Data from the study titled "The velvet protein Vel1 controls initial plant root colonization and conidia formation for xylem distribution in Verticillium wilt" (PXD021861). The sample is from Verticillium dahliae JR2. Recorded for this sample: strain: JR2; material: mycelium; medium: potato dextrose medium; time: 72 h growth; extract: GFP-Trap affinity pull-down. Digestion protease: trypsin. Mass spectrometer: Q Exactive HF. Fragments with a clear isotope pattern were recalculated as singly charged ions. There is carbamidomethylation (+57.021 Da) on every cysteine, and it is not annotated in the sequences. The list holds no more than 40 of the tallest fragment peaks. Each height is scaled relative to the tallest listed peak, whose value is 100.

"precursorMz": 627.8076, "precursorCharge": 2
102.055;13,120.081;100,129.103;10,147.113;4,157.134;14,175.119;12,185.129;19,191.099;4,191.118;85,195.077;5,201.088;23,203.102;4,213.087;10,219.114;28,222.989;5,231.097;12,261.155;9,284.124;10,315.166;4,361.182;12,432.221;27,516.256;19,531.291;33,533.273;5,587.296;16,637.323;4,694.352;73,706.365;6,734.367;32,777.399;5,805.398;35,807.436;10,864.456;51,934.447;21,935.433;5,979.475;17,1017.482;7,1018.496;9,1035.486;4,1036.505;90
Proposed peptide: AFGDGLYVAGER - near certain
Modified residues: none; Elemental formula: C56H83N15O18; Error: -2.7 ppm
Fragment matches:
* 175.119 = y(1)
* 361.182 = y(3)
* 432.221 = y(4)
* 531.291 = y(5)
* 694.352 = y(6)
* 807.436 = y(7)
* 864.456 = y(8)
* 979.475 = y(9)
* 1036.505 = y(10)
* 219.114 = b(2)
* 1018.496 = y(10)-H2O
* 191.118 = a(2)
* 102.055 = E immonium
* 120.081 = F immonium